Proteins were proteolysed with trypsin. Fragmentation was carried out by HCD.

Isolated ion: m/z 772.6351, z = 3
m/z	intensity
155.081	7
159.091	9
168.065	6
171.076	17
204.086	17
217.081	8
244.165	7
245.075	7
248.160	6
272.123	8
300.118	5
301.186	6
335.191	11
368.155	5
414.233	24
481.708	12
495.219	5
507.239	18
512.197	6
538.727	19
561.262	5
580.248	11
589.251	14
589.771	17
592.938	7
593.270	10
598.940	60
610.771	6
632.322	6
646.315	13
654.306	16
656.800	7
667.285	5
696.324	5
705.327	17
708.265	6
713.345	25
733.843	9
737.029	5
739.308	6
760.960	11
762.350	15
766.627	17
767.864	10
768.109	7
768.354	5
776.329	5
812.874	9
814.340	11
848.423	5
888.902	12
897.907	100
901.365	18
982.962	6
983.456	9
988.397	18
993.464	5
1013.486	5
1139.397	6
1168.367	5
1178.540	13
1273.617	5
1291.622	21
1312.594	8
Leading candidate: DELHHSGWNTC(+47.98)SSC(+57.02)FGDSTK, probability 0.90
Calculated mass: 2314.8855 Da
Identified fragments: 538.727: b9^2, 507.239: y5, 988.397: y9, 901.365: y8, 766.627: precursor-H2O^3, 654.306: y6, 589.251: b10^2, 481.708: b8^2, 814.340: y7, 580.248: b10-H2O^2, 335.191: y3, 159.091: W immonium, 217.081: a2, 245.075: b2, 1139.397: y10, 708.265: b12^2, 248.160: y2, 776.329: b7, 495.219: b4